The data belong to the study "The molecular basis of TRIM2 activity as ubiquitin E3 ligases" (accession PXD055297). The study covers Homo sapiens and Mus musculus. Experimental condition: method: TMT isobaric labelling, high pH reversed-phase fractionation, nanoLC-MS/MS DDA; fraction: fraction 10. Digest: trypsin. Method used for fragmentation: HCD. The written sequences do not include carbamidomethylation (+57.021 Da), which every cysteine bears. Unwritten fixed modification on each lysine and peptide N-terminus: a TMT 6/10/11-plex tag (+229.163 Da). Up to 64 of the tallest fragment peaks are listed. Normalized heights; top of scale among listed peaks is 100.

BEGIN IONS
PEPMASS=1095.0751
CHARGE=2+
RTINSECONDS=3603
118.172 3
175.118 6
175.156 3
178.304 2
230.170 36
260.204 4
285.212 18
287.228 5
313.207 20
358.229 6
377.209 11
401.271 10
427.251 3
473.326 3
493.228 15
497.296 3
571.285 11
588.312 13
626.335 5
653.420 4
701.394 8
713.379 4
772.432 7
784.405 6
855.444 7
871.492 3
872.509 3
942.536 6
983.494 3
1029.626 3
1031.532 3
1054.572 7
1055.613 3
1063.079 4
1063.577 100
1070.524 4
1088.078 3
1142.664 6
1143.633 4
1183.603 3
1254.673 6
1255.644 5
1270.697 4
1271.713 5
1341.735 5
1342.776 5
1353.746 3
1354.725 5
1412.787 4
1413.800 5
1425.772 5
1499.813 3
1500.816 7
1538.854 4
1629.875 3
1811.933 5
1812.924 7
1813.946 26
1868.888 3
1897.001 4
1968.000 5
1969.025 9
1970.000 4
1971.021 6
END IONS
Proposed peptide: M[Oxidation]PSESAAQSLAVALPSQTR
Confidence: almost certain
Runners-up: nothing close
Modifications: oxidation on M1
Molecular formula: C89[13C]4H158N25[15N]O32S
Theoretical neutral mass: 2188.1361 Da
Bonds covered: 13 of 18
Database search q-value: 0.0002
Protein: Pleiotropic regulator 1 (Plrg1, Q922V4)
Species: Mus musculus
Observed mass: 2188.136 Da
Annotation: 175.12 y1; 230.17 intact tag; 377.21 b1; 571.29 y5-NH3; 588.31 y5; 626.34 b4-CH4SO; 701.39 y6; 772.43 y7; 784.41 b6-CH4SO; 855.44 b7-CH4SO; 871.49 y8; 942.54 y9; 983.49 b8-CH4SO; 1055.61 y10; 1063.08 precursor-CH4SO²⁺; 1070.52 b9-CH4SO; 1142.66 y11; 1270.70 y12; 1341.74 y13; 1412.79 y14; 1413.80 y14+i; 1499.81 y15; 1812.92 y18